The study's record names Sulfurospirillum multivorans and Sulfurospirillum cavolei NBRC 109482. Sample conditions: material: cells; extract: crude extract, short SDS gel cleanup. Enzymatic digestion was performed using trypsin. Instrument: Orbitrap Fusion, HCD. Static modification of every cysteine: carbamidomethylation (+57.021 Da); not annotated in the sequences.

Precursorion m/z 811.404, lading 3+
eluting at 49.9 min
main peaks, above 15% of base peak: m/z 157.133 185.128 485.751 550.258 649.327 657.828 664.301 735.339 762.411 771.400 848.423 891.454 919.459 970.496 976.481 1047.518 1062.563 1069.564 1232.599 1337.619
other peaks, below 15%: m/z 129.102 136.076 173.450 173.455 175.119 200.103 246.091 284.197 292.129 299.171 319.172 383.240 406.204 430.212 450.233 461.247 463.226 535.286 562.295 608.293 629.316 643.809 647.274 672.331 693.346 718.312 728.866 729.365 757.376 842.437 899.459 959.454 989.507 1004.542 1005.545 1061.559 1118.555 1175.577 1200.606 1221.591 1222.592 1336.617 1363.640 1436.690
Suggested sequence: KSENNVVAGAVMGGAAGAIANSGSSGR
Probability: 0.99
PTMs: none
Formula: C97H166N34O37S
Theoretical neutral mass: 2431.1874 Da
Cleavages seen: 20 of 26
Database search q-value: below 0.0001
From protein: TraT complement resistance protein (SMUL_0356, A0AA86ALC8)
Residues: 98-124
Species: Sulfurospirillum multivorans
Measured neutral mass: 2431.190 Da
Assigned peaks: 976.481 y11, 735.339 y8, 848.423 y9, 664.301 y7, 970.496 b10, 1047.518 y12, 1069.564 b11, 185.128 int. AI, 1232.599 y15, 919.459 y10, 485.751 b10^2, 157.133 int. AI-28, 657.828 b14^2, 771.400 b7, 550.258 y6, 535.286 b11^2, 899.459 b9, 693.346 b15^2, 1175.577 y14, 463.226 y5, 672.331 b6, 450.233 b9^2, 842.437 b8, 629.316 b13^2, 1363.640 y16, 1200.606 b12, 299.171 int. IAN, 959.454 y11-17, 729.365 b16^2 isotope, 1118.555 y13, 406.204 y4, 246.091 int. MGG, 718.312 y8-17, 319.172 y3, 757.376 b17^2, 728.866 b16^2, 175.119 y1, 200.103 int. AGA, 608.293 y15-17^2, 647.274 y7-17